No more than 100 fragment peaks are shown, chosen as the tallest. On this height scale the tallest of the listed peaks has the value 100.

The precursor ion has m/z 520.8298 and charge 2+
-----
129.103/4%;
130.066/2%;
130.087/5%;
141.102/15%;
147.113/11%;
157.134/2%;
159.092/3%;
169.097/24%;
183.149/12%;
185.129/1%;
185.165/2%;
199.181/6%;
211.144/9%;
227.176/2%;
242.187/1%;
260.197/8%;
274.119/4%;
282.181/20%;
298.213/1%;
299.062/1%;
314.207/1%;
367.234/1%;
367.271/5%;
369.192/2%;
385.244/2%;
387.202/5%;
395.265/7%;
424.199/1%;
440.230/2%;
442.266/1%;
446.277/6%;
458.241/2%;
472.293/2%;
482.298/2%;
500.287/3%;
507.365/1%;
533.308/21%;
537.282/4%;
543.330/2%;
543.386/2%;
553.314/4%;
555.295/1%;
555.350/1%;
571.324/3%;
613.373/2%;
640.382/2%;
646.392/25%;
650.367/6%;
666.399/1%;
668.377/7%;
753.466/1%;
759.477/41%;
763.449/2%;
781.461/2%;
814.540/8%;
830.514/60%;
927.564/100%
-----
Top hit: LPALISWIK (confidence 0.99)
Molecular formula: C52H85N11O11; Monoisotopic mass: 1039.6430 Da; Precursor error: +2.0 ppm; Matched intensity: 89%; Backbone bonds with an ion: 8 of 8; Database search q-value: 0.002
Assigned peaks:
| m/z | ion |
|---|---|
| 147.113 | y1+ |
| 260.197 | y2+ |
| 446.277 | y3+ |
| 533.308 | y4+ |
| 646.392 | y5+ |
| 759.477 | y6+ |
| 830.514 | y7+ |
| 927.564 | y8+ |
| 211.144 | b2+ |
| 282.181 | b3+ |
| 395.265 | b4+ |
| 781.461 | b7+ |
| 129.103 | y1-H2O+ |
| 130.087 | y1-NH3+ |
| 242.187 | y2-H2O+ |
| 763.449 | b7-H2O+ |
| 183.149 | a2+ |
| 367.271 | a4+ |
| 753.466 | a7+ |
| 141.102 | int PA-CO |
| 157.134 | int AL-CO |
| 169.097 | int PA |
| 185.129 | int AL |
| 199.181 | int LI-CO |
| 227.176 | int LI |
| 274.119 | int SW |
| 298.213 | int ALI |
| 314.207 | int LIS |
| 369.192 | int ISW-H2O |
| 385.244 | int ALIS |
| 387.202 | int ISW |
| 482.298 | int PALIS |
| 500.287 | int LISW |
| 668.377 | int PALISW |
| 159.092 | W immonium |

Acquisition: This one is from Apis mellifera. Enzyme: trypsin. Spectra were acquired on Q Exactive HF-X.